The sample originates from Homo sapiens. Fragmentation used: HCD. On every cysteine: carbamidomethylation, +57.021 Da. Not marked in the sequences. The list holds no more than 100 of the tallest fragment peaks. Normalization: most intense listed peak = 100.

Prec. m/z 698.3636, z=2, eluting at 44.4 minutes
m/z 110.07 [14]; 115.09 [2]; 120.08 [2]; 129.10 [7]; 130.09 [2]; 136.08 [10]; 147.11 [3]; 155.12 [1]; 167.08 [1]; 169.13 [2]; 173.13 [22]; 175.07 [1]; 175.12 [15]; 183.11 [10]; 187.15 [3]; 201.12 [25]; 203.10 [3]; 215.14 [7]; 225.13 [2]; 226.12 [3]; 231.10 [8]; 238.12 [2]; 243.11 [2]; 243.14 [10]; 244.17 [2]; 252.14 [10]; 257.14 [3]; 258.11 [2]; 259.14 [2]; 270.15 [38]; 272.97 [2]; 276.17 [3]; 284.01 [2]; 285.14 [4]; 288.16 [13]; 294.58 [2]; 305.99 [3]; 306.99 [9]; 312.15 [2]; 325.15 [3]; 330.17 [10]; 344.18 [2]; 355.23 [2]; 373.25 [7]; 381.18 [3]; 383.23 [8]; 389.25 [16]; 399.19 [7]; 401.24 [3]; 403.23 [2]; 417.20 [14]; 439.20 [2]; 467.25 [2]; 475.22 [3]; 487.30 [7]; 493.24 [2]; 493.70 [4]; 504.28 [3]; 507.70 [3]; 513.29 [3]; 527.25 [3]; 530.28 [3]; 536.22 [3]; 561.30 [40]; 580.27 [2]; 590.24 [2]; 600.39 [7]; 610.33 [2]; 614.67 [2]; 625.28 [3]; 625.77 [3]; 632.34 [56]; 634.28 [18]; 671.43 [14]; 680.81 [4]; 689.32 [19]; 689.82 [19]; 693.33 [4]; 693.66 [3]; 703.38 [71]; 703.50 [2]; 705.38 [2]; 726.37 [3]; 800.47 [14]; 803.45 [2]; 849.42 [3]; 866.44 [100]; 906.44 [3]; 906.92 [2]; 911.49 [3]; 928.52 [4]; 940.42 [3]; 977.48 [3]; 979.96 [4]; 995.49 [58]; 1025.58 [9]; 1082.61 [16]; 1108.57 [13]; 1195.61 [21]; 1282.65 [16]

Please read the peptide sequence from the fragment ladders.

Neutral precursor mass: 1394.713 Da, from m/z 698.3636 at charge 2+.

Start at 19.018 (water plus a proton) and follow the y series from the C-terminus:
y1 175.12: +156.10 = R
y2 276.17: +101.05 = T
y3 389.25: +113.08 = L/I
y4 504.28: +115.03 = D
y5 561.30: +57.02 = G
y6 632.34: +71.04 = A
y7 703.38: +71.04 = A
y8 866.44: +163.06 = Y
y9 995.49: +129.05 = E
y10 1108.57: +113.08 = L/I
y11 1195.61: +87.04 = S
y12 1282.65: +87.04 = S
MH+ exceeds the last y ion by 113.07, corresponding to L/I

Reading from the N-terminal end, the b series starts at a proton (1.007):
b2 201.12: +200.11 = a gap that fits L/I + S, or T + V (order open)
b3 288.16: +87.04 = S
b4 401.24: +113.08 = L/I
b5 530.28: +129.04 = E

The spectrum is assigned to ISSLEYAAGDITR, calculated mass 1394.704 Da. The steps do not tell L from I, so the letters chosen there are not shown by the ladders.

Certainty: 0.99
Fragment assignments: y8 866.44 | y7 703.38 | y9 995.49 | y6 632.34 | y5 561.30 | b3-H2O 270.15 | b2 201.12 | a2 173.13 | y11 1195.61 | y3 389.25 | y12 1282.65 | y1 175.12 | internal SSLE 417.20 | y10 1108.57 | b3 288.16 | b2-H2O 183.11 | imm. Y 136.08 | internal SLE 330.17 | internal LE 243.14 | b4-H2O 383.23 | a4 373.25 | internal IT 215.14 | y4 504.28 | y2 276.17 | b5 530.28 | y9-H2O 977.48 | internal IT-CO 187.15 | b4 401.24 | y8-NH3 849.42 | y2-NH3 259.14 | internal LE-H2O 225.13 | internal SS 175.07